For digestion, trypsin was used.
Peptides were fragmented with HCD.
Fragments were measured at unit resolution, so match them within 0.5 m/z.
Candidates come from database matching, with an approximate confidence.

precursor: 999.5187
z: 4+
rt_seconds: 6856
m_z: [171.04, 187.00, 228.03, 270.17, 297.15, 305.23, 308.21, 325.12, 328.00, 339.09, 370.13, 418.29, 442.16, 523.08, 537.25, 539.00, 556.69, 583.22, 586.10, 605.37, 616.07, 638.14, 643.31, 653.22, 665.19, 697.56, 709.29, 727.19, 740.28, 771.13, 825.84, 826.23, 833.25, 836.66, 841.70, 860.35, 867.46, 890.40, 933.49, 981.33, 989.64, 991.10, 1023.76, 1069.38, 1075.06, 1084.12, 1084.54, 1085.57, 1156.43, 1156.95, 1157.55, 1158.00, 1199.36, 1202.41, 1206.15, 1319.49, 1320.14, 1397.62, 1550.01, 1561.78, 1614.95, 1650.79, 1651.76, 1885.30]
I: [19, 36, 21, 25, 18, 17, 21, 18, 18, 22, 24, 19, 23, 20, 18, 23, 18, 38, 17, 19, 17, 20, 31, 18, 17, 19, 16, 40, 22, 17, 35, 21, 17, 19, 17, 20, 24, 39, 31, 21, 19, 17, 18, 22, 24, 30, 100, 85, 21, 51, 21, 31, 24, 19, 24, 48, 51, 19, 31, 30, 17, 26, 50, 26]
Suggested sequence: (carb)-AISNNEADAVTLDGGLVYEAGLKPNNLKPVVAEFHGTK
ID confidence: very low
Measured neutral mass: 3994.046 Da
Peak identities:
  228.03 b2
  297.15 b3-18
  305.23 y3
  442.16 y4
  825.84 y15^2
  890.40 y16^2
  1023.76 b20^2
  1075.06 y20^2
  1084.54 y10
  1085.57 y10+i
  1156.95 y21^2
  1206.15 y22^2
  1320.14 y25^2
  1397.62 b14-17
  1650.79 y15